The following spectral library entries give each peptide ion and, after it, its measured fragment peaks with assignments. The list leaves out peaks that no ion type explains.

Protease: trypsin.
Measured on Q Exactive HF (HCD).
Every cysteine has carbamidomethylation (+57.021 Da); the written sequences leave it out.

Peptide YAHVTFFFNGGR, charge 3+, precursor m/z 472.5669
866.419	0.02 "b7"
719.353	0.04 "b6"
701.340	0.04 "b6-H2O"
697.340	0.03 "y6"
691.353	0.01 "a6"
572.284	0.03 "b5"
554.272	0.04 "b5-H2O"
550.273	0.14 "y5"
533.246	0.04 "y5-NH3"
403.205	0.20 "y4"
386.179	0.06 "y4-NH3"
372.167	0.07 "b3"
289.162	0.09 "y3"
272.135	0.02 "y3-NH3"
262.119	0.01 "int. FN"
237.135	0.02 "int. HV"
232.141	0.02 "y2"
215.114	0.01 "y2-NH3"
209.140	0.01 "int. HV-CO"
209.104	0.01 "int. AH"
207.113	0.03 "a2"
201.124	0.02 "int. VT"
183.113	0.01 "int. VT-H2O"
175.119	0.11 "y1"
173.128	0.02 "int. VT-CO"
158.092	0.06 "y1-NH3"
136.076	0.10 "immonium Y"
120.081	1.00 "immonium F"
Confidence in the match: high

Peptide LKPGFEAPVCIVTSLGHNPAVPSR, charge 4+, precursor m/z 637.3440
1334.716	0.05 "y13"
1235.652	0.11 "y12"
1212.648	0.07 "b11"
1134.602	0.10 "y11"
1099.561	0.19 "b10"
1047.572	0.08 "y10"
939.531	0.26 "b9"
934.487	0.28 "y9"
877.462	0.19 "y8"
804.422	0.07 "y15^2"
743.410	0.32 "b7"
740.406	0.41 "y7"
726.386	0.06 "b7-NH3"
724.404	0.09 "y14^2"
672.371	0.05 "b6"
667.863	0.21 "y13^2"
626.363	1.00 "y6"
618.330	0.27 "y12^2"
599.285	0.04 "int. PGFEAP"
567.805	0.12 "y11^2"
529.313	0.06 "y5"
502.231	0.27 "int. PGFEA"
474.236	0.06 "int. CIVT"
470.245	0.05 "int. PVCI"
467.747	0.05 "y9^2"
458.275	0.13 "y4"
439.238	0.07 "y8^2"
431.193	0.17 "int. PGFE"
420.735	0.04 "b8^2"
373.189	0.05 "int. VCI"
359.205	0.71 "y3"
357.159	0.09 "int. PVC"
342.177	0.09 "y3-NH3"
309.130	0.06 "int. GHN"
302.150	0.09 "int. PGF"
274.122	0.15 "int. CI"
252.108	0.08 "int. HN"
246.127	0.29 "int. CI-CO"
242.186	0.19 "b2"
213.160	0.06 "int. IV"
201.124	0.10 "int. VT"
197.129	0.11 "int. PV"
195.089	0.09 "int. GH"
185.165	0.11 "int. IV-CO"
183.113	0.05 "int. VT-H2O"
175.119	0.18 "y1"
173.129	0.15 "int. VT-CO"
169.134	0.15 "int. PV-CO"
169.097	0.04 "int. AP"
167.094	0.04 "int. GH-CO"
155.081	0.10 "int. PG"
133.043	0.42 "immonium C(cam)"
120.081	0.31 "immonium F"
Confidence in the match: high